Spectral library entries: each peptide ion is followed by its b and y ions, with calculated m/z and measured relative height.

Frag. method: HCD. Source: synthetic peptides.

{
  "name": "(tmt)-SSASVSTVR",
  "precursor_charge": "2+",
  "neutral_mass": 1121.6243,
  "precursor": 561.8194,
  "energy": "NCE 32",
  "peak_list": [[175.119, 100, "y1"], [317.202, 14, "b1"], [661.372, 29, "b5"], [748.404, 29, "b6"], [806.437, 29, "y8"], [849.452, 57, "b7"], [948.520, 43, "b8"]]
}

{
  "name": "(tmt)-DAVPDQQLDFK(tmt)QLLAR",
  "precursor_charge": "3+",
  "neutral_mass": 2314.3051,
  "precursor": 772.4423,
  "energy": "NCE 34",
  "peak_list": [[175.119, 25, "y1"], [246.156, 7, "y2"], [345.197, 23, "b1"], [359.240, 4, "y3"], [416.234, 37, "b2"], [472.324, 6, "y4"], [479.324, 3, "y6^2"], [515.303, 100, "b3"], [552.858, 98, "y7^2"], [600.383, 5, "y5"], [610.372, 8, "y8^2"], [612.355, 1, "b4"], [666.914, 6, "y9^2"], [727.382, 61, "b5"], [730.943, 4, "y10^2"], [794.972, 65, "y11^2"], [852.486, 2, "y12^2"], [855.441, 9, "b6"], [858.472, 7, "b11^2"], [901.012, 56, "y13^2"], [922.501, 7, "b12^2"], [950.546, 7, "y14^2"], [957.641, 2, "y6"], [979.043, 7, "b13^2"], [983.500, 5, "b7"], [986.065, 8, "y15^2"], [1035.585, 5, "b14^2"], [1071.104, 6, "b15^2"], [1104.709, 5, "y7"], [1211.611, 9, "b9"], [1219.736, 5, "y8"]]
}

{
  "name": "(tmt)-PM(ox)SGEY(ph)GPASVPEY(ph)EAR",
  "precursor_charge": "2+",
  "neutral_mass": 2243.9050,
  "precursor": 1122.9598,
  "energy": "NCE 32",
  "peak_list": [[175.119, 21, "y1"], [246.156, 17, "y2"], [474.258, 7, "b2"], [561.290, 6, "b3"], [618.228, 12, "y4"], [747.354, 14, "b5"], [844.324, 100, "y6"], [943.392, 18, "y7"], [990.384, 9, "b6"], [1030.424, 18, "y8"], [1198.514, 12, "y10"], [1215.495, 7, "b9"], [1255.535, 15, "y11"], [1302.527, 8, "b10"], [1401.596, 11, "b11"], [1498.565, 6, "y12"], [1684.629, 7, "y14"]]
}

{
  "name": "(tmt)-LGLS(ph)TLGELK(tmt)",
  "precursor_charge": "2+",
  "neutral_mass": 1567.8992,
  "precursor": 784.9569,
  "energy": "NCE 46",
  "peak_list": [[343.254, 73, "b1"], [376.276, 69, "y1"], [400.276, 100, "b2"], [445.281, 1, "y6^2"], [489.360, 37, "y2"], [513.360, 24, "b3"], [618.402, 8, "y3"], [675.424, 24, "y4"], [788.508, 6, "y5"], [889.556, 2, "y6"]]
}

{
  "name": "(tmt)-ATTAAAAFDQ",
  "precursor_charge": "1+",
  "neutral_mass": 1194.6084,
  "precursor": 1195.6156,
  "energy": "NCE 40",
  "peak_list": [[147.076, 5, "y1"], [262.103, 6, "y2"], [301.207, 67, "b1"], [402.255, 59, "b2"], [503.303, 90, "b3"], [574.340, 100, "b4"], [645.377, 78, "b5"], [716.414, 29, "b6"], [787.451, 5, "b7"]]
}

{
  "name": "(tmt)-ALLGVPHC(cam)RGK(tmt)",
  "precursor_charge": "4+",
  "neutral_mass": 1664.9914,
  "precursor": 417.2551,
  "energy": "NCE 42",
  "peak_list": [[295.203, 3, "y3^2"], [296.167, 10, "y5^3"], [301.207, 86, "b1"], [328.518, 2, "y6^3"], [375.218, 20, "y4^2"], [376.276, 5, "y1"], [414.291, 100, "b2"], [433.297, 17, "y2"], [443.748, 38, "y5^2"], [492.274, 50, "y6^2"], [527.375, 31, "b3"], [570.319, 4, "y8^2"], [584.397, 52, "b4"], [683.465, 1, "b5"]]
}

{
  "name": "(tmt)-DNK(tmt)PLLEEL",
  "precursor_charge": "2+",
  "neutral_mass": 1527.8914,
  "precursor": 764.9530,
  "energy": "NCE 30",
  "peak_list": [[132.102, 2, "y1"], [261.145, 2, "y2"], [345.197, 21, "b1"], [390.187, 2, "y3"], [457.279, 4, "b4^2"], [459.240, 4, "b2"], [503.271, 2, "y4"], [513.821, 34, "b5^2"], [570.363, 52, "b6^2"], [634.884, 92, "b7^2"], [699.406, 100, "b8^2"], [713.408, 8, "y6"], [816.498, 13, "b3"], [1026.635, 2, "b5"], [1070.666, 3, "y7"], [1139.719, 2, "b6"], [1184.709, 8, "y8"], [1268.761, 2, "b7"]]
}

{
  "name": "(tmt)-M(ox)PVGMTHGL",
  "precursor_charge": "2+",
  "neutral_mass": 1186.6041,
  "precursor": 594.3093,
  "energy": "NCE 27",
  "peak_list": [[189.123, 3, "y2"], [326.182, 58, "y3"], [377.206, 21, "b1"], [427.230, 15, "y4"], [500.251, 100, "b7^2"], [528.762, 100, "b8^2"], [573.327, 9, "b3"], [615.292, 8, "y6"], [630.348, 4, "b4"], [761.389, 20, "b5"], [811.413, 12, "y8"], [862.436, 70, "b6"]]
}

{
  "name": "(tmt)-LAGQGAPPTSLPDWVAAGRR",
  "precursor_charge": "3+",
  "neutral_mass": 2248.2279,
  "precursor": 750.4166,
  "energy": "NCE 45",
  "peak_list": [[175.119, 34, "y1"], [265.662, 2, "y5^2"], [315.196, 2, "y6^2"], [331.220, 2, "y2"], [343.254, 28, "b1"], [388.242, 2, "y3"], [408.235, 11, "y7^2"], [414.291, 22, "b2"], [459.279, 3, "y4"], [471.313, 22, "b3"], [514.275, 5, "y9^2"], [530.316, 8, "y5"], [599.371, 35, "b4"], [629.384, 5, "y6"], [656.393, 100, "b5"], [713.383, 2, "y13^2"], [727.430, 70, "b6"], [761.910, 1, "y14^2"], [815.464, 9, "y7"], [824.483, 1, "b7"], [930.490, 2, "y8"], [1022.583, 1, "b9"], [1027.543, 6, "y9"], [1109.615, 1, "b10"]]
}